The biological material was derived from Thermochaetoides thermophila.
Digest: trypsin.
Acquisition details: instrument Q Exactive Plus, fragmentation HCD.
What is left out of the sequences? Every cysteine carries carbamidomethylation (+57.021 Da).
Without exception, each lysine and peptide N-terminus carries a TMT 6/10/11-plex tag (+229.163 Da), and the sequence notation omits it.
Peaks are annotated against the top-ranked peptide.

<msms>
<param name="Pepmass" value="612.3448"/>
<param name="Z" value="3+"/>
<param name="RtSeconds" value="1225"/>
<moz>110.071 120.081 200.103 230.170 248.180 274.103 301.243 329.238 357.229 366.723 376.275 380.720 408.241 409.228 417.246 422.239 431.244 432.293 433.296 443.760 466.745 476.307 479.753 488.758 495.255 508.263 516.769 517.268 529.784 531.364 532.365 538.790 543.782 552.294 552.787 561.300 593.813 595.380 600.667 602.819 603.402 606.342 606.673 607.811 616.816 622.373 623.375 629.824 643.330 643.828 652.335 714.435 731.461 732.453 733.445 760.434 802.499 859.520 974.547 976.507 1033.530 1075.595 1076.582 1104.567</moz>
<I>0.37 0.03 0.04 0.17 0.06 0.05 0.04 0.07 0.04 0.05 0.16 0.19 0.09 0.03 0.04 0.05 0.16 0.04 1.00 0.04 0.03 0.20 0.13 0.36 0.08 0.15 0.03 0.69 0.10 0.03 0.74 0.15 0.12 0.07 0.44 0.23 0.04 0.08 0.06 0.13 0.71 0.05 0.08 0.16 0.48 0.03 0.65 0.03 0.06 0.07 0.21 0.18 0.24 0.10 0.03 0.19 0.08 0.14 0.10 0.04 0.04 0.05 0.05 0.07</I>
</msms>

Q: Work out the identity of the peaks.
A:
376.275 y1+ +K
433.296 y2+ +G
532.365 y3+ +V
603.402 y4+ +A
731.461 y5+ +Q
802.499 y6+ +A
859.520 y7+ +G
974.547 y8+ +D
1075.595 y9+ +T
329.238 b1+ +V
476.307 b2+ +F
623.375 b3+ +F
760.434 b4+ +H
380.720 b4++
431.244 b5++ +T
976.507 b6+ +D
488.758 b6++
1033.530 b7+ +G
517.268 b7++
1104.567 b8+ +A
552.787 b8++
616.816 b9++ +Q
652.335 b10++ +A
714.435 y5-NH3+
529.784 y9-NH3++
422.239 b5-H2O++
479.753 b6-H2O++
508.263 b7-H2O++
543.782 b8-H2O++
607.811 b9-H2O++
643.330 b10-H2O++
643.828 b10-NH3++
301.243 a1+
595.380 a3+
606.342 parent-H2O+++
606.673 parent-NH3+++
200.103 AQ internal
274.103 TDG internal
110.071 immonium H
120.081 immonium F
230.170 intact tag

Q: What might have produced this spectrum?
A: VFFHTDGAQAVGK
P(correct): 0.99

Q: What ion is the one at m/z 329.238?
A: The peak at m/z 329.238 is b1+: the first residue (V), charge 1+.

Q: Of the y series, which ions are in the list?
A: y1, y2, y3, y4, y5, y6, y7, y8 and y9.

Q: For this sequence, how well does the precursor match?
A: Compared with the calculated m/z (612.3454), the error amounts to -0.9 ppm.